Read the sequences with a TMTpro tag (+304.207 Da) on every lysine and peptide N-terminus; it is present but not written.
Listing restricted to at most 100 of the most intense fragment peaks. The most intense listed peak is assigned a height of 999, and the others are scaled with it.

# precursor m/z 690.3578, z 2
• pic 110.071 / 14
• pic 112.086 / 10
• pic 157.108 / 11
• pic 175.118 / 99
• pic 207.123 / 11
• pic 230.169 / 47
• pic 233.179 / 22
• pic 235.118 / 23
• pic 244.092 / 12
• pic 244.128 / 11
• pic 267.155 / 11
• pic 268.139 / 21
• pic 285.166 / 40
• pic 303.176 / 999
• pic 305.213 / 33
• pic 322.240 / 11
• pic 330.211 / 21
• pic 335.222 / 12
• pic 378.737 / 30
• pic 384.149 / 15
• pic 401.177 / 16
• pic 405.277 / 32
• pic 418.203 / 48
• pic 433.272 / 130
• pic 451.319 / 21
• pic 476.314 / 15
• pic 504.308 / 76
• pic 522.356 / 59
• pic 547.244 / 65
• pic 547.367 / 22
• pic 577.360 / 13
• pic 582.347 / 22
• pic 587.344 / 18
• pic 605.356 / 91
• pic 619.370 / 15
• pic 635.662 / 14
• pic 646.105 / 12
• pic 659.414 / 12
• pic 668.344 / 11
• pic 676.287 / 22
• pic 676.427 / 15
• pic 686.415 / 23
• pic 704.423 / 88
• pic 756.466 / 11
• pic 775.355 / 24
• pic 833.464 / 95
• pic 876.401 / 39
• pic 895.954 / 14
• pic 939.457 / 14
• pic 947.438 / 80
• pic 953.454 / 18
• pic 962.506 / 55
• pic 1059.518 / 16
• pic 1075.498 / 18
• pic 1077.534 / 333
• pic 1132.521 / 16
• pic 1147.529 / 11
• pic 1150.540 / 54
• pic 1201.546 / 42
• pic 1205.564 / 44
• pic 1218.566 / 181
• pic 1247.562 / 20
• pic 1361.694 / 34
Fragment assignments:
112.086	immonium R-NH3
157.108	y1-H2O
175.118	y1
244.092	int(DQ)
285.166	y2-H2O
303.176	y2
305.213	intact tag
401.177	y3-NH3
405.277	a1
418.203	y3
433.272	b1
476.314	a2
504.308	b2
547.244	y4
577.360	a3
587.344	b3-H2O
605.356	b3
676.287	y5
676.427	a4
686.415	b4-H2O
704.423	b4
775.355	y6
833.464	b5
876.401	y7
947.438	y8
962.506	b6
1059.518	b7-H2O
1077.534	b7
Peptide: QATVEEDQR (confidence 99%)
PTMs: only the fixed ones
Chemical formula: C50[13C]7H95N15[15N]2O22
Error: -0.2 ppm
Share of listed intensity explained: 73%
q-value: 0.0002
From protein: Titin (Ttn, A2ASS6)
Measured neutral mass: 1378.701 Da
Order not shown by the fragments: none

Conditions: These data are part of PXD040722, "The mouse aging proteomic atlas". The biological source of the sample is Mus musculus. Digestion: trypsin. Spectrometer: Orbitrap Fusion Lumos.